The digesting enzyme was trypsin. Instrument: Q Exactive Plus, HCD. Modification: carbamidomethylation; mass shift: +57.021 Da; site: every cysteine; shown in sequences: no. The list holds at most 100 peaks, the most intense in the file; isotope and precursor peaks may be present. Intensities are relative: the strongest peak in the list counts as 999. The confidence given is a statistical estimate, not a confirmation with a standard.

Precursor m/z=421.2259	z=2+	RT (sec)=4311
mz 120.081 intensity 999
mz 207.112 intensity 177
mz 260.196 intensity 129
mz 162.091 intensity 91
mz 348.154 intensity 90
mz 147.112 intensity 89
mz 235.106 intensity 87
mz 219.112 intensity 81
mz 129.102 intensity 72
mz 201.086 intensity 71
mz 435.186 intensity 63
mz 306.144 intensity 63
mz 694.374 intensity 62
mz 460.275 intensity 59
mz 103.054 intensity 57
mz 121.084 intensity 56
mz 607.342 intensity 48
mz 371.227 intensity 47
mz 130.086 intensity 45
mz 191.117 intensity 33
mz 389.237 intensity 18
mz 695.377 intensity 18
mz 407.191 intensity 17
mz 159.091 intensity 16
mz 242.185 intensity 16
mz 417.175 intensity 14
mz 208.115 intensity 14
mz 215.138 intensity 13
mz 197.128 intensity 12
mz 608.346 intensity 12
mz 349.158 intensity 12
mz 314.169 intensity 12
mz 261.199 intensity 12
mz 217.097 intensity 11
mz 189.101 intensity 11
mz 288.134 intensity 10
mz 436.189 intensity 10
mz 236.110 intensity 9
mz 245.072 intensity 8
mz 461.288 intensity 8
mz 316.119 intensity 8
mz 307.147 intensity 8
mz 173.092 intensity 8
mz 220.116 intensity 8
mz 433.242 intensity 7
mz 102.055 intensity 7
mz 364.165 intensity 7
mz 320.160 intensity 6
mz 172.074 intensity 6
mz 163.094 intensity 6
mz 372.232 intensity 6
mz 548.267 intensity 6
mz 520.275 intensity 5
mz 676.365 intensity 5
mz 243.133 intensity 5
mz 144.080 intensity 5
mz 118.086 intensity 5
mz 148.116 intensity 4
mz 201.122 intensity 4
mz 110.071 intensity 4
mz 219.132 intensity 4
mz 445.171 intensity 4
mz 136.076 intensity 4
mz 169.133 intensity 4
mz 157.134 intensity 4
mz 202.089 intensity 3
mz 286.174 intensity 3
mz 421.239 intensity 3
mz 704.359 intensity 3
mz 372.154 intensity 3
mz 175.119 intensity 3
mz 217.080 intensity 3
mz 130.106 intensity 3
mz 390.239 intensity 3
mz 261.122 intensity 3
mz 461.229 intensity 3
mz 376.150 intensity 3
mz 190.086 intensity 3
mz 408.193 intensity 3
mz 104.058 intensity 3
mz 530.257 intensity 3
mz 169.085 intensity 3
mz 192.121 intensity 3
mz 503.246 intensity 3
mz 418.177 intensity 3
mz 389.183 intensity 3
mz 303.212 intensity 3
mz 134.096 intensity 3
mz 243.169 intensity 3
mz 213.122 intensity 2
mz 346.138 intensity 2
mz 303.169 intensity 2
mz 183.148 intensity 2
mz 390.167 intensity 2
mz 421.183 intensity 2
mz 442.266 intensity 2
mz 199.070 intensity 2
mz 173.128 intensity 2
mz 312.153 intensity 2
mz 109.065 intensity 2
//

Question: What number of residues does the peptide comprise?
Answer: Length: 7 residues.

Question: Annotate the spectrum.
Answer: 120.081 (immonium F), 207.112 (a2), 260.196 (y2), 348.154 (FAE internal), 147.112 (y1), 235.106 (b2), 219.112 (FA internal), 129.102 (y1-H2O), 201.086 (AE internal), 435.186 (SFAE internal), 306.144 (SFA internal), 694.374 (y6), 460.275 (y4), 121.084 (immonium F iso1), 607.342 (y5), 371.227 (y3-H2O), 130.086 (y1-NH3), 191.117 (FA-CO internal), 389.237 (y3), 695.377 (y6 iso1), 242.185 (y2-H2O), 208.115 (a2 iso1), 215.138 (EI-CO internal), 608.346 (y5 iso1), 349.158 (FAE internal iso1), 314.169 (AEI internal), 261.199 (y2 iso1), 217.097 (b2-H2O), 288.134 (SFA-H2O internal), 436.189 (SFAE internal iso1), 236.110 (b2 iso1), 307.147 (SFA internal iso1), 173.092 (AE-CO internal), 220.116 (FA internal iso1), 102.055 (immonium E), 364.165 (b3-H2O), 372.232 (y3-H2O iso1), 676.365 (y6-H2O), 243.133 (EI internal), 148.116 (y1 iso1), 202.089 (AE internal iso1), 130.106 (y1-H2O iso1), 390.239 (y3 iso1), 192.121 (FA-CO internal iso1), 243.169 (y2-NH3), 442.266 (y4-H2O)

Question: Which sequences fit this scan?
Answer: FSFAEIK, very strong, 99%

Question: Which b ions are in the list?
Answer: b2.

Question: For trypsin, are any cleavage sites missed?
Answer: Count: 0.

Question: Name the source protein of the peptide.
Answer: Receptor-like protein kinase FERONIA (FER, Q9SCZ4), residues 524 to 530; it is shared, with other genes numbering 8.